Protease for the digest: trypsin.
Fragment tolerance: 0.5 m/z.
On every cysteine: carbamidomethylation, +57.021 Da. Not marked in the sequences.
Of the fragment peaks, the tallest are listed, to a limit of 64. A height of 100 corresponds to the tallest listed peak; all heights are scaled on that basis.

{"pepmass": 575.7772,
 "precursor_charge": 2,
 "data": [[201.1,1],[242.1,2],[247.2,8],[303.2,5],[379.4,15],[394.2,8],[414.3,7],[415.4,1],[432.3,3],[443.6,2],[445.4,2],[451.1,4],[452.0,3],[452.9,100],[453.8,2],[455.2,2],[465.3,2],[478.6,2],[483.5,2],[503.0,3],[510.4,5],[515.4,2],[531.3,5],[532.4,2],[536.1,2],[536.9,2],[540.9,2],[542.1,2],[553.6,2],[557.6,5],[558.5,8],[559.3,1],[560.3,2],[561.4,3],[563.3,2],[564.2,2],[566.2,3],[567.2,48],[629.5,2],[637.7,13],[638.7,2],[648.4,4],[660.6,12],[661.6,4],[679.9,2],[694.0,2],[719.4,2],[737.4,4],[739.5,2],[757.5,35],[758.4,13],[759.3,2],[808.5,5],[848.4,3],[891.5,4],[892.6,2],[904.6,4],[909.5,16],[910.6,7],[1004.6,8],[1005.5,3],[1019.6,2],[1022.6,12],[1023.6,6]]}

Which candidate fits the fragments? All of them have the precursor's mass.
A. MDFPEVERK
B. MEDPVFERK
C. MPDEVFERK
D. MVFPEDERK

Selected: A, MDFPEVERK. Matched b and y ions by option: 16 for A, 9 for B, 8 for C and 8 for D.

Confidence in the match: confident, 99%
Fragment assignments: 303.2 [y2] | 432.3 [y3] | 531.3 [y4] | 660.6 [y5] | 757.5 [y6] | 379.4 [y6(2+)] | 904.6 [y7] | 452.9 [y7(2+)] | 1019.6 [y8] | 510.4 [y8(2+)] | 247.2 [b2] | 394.2 [b3] | 848.4 [b7] | 1004.6 [b8] | 414.3 [y3-H2O] | 567.2 [precursor-H2O(2+)] | 532.4 [y4 isotope] | 661.6 [y5 isotope] | 758.4 [y6 isotope] | 1005.5 [b8 isotope]